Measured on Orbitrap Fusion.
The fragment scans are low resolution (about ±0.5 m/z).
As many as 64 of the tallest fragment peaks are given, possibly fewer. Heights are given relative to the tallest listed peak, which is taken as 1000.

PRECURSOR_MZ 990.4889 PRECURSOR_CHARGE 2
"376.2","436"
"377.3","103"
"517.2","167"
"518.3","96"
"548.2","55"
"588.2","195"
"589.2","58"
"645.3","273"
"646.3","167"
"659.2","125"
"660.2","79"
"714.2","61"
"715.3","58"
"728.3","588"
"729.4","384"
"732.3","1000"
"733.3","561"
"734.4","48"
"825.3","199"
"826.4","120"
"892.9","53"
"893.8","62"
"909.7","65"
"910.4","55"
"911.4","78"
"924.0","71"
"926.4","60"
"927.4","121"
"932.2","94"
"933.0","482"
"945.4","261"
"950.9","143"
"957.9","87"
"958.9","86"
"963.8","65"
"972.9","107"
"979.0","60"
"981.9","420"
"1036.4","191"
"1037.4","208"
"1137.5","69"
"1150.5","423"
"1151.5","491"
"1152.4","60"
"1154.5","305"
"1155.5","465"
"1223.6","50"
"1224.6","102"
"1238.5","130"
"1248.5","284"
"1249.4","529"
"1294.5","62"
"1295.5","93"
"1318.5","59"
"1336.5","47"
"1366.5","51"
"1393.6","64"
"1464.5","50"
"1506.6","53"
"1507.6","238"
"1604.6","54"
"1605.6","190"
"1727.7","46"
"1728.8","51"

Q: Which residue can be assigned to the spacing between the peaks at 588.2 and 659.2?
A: The spacing of 71.0 matches alanine (A), whose residue mass is 71.0.

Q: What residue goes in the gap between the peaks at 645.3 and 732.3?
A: With a residue mass of 87.0, serine (S) matches the gap of 87.0.

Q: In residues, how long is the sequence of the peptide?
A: Residue count: 15.

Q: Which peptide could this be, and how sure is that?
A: (tmt)-ASEAAS(ph)PLPDSPGDK(tmt), probability 99%

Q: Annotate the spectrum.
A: 376.2: y(1); 377.3: y(1) isotope; 517.2: b(3); 548.2: y(3); 588.2: b(4); 589.2: b(4) isotope; 645.3: y(4); 659.2: b(5); 714.2: y(5)-H2O; 728.3: b(6)-H3PO4; 732.3: y(5); 733.3: y(5) isotope; 825.3: b(7)-H3PO4; 826.4: b(7)-H3PO4 isotope; 926.4: y(7)-H2O; 927.4: y(7)-NH3; 1036.4: b(8); 1137.5: y(9)-NH3; 1150.5: b(10)-H3PO4; 1154.5: y(9); 1223.6: y(10)-H3PO4; 1248.5: b(10); 1294.5: y(11)-H3PO4; 1318.5: b(11)-NH3; 1506.6: b(14)-H3PO4; 1604.6: b(14)

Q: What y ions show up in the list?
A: y1, y3, y4, y5 and y9.

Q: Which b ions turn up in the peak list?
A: b3, b4, b5, b8, b10 and b14.

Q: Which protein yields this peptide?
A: Tensin-3 (TNS3, Q68CZ2), residues 1144 to 1158.

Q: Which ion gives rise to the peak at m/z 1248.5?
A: m/z 1248.5: b(10), the first 10 residues (ASEAASPLPD), charge 1+.